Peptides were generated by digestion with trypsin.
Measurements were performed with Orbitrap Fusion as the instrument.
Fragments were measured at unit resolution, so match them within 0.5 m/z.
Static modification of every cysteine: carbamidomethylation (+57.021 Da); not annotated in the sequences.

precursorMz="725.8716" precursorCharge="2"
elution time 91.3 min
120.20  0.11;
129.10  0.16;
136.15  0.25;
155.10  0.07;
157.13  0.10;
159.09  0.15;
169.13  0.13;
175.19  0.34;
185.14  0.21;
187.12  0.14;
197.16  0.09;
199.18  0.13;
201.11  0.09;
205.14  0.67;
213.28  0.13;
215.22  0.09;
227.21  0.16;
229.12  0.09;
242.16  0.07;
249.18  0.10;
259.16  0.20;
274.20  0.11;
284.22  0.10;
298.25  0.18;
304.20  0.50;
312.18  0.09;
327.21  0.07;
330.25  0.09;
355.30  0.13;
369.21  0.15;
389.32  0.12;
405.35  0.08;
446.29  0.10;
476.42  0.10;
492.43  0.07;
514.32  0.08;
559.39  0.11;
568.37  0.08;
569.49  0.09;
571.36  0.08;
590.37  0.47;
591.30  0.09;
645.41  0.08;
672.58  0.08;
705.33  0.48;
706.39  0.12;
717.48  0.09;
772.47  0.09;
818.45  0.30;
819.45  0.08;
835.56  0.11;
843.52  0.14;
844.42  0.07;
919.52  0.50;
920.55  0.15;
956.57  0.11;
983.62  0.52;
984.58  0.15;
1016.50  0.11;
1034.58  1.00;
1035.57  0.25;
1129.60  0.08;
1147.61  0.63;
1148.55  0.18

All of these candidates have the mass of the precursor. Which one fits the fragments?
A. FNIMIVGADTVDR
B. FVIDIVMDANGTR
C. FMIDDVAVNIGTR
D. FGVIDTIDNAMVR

Option D. In terms of matched b and y ions, the counts are 2 for A, 2 for B, 3 for C and 12 for D.

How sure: firm
Fragment annotation:
157.13: y1-H2O
175.19: y1
187.12: b2-H2O
205.14: b2
274.20: y2
304.20: b3
389.32: a4
405.35: y3
476.42: y4
514.32: b5-H2O
590.37: y5
591.30: y5 isotope
705.33: y6
706.39: y6 isotope
818.45: y7
819.45: y7 isotope
843.52: b8-H2O
919.52: y8
920.55: y8 isotope
1016.50: y9-H2O
1034.58: y9
1035.57: y9 isotope
1129.60: y10-H2O
1147.61: y10
1148.55: y10 isotope